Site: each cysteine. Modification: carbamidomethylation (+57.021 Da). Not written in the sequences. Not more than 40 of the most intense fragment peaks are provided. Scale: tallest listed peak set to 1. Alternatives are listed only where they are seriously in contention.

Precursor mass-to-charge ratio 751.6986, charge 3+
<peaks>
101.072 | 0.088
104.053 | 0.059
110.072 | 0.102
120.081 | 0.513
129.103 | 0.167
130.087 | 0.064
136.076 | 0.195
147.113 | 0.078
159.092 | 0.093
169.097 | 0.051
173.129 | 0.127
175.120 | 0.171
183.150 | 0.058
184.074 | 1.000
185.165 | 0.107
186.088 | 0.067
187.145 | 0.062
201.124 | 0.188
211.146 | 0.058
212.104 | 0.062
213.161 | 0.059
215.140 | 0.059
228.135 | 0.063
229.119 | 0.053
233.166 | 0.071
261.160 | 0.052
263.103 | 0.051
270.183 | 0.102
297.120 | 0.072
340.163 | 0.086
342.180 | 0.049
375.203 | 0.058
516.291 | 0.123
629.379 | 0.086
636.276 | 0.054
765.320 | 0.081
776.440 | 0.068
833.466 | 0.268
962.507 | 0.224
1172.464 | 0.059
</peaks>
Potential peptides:
1) EGQPNQYFDLVEGFLNNIR, probability 0.90
Error: -5.4 ppm
Matched intensity: 42%
Bond coverage: 6 of 18
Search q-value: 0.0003
Species: Neurospora crassa
Neutral mass: 2252.074 Da
Fragment annotation:
<peaks>
101.072 | 0.088 (imm. Q)
104.053 | 0.059 (?)
110.072 | 0.102 (?)
120.081 | 0.513 (imm. F)
129.103 | 0.167 (?)
130.087 | 0.064 (?)
136.076 | 0.195 (imm. Y)
147.113 | 0.078 (?)
159.092 | 0.093 (?)
169.097 | 0.051 (?)
173.129 | 0.127 (?)
175.120 | 0.171 (y1)
183.150 | 0.058 (?)
184.074 | 1.000 (?)
185.165 | 0.107 (?)
186.088 | 0.067 (?)
187.145 | 0.062 (?)
201.124 | 0.188 (?)
211.146 | 0.058 (?)
212.104 | 0.062 (?)
213.161 | 0.059 (?)
215.140 | 0.059 (?)
228.135 | 0.063 (?)
229.119 | 0.053 (?)
233.166 | 0.071 (?)
261.160 | 0.052 (?)
263.103 | 0.051 (?)
270.183 | 0.102 (?)
297.120 | 0.072 (b3-H2O)
340.163 | 0.086 (internal QPN)
342.180 | 0.049 (internal LNN)
375.203 | 0.058 (internal FLN)
516.291 | 0.123 (y4)
629.379 | 0.086 (y5)
636.276 | 0.054 (b6-H2O)
765.320 | 0.081 (internal PNQYFD)
776.440 | 0.068 (y6)
833.466 | 0.268 (y7)
962.507 | 0.224 (y8)
1172.464 | 0.059 (?)
</peaks>

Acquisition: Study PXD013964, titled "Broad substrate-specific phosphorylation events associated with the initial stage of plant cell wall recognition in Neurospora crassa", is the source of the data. Sample origin: Neurospora crassa. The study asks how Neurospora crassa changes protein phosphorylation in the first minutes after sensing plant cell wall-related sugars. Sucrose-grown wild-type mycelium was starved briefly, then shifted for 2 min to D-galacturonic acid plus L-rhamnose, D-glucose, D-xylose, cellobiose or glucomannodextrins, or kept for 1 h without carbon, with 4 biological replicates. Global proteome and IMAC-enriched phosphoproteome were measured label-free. Sample conditions: strain: FGSC 2489; genotype: wild type; medium: Vogel's salts, pre-grown on 2% sucrose; treatment: D-xylose; dose: 2 mM; time: 2 minute. For digestion, trypsin was used. Data were collected on Q Exactive.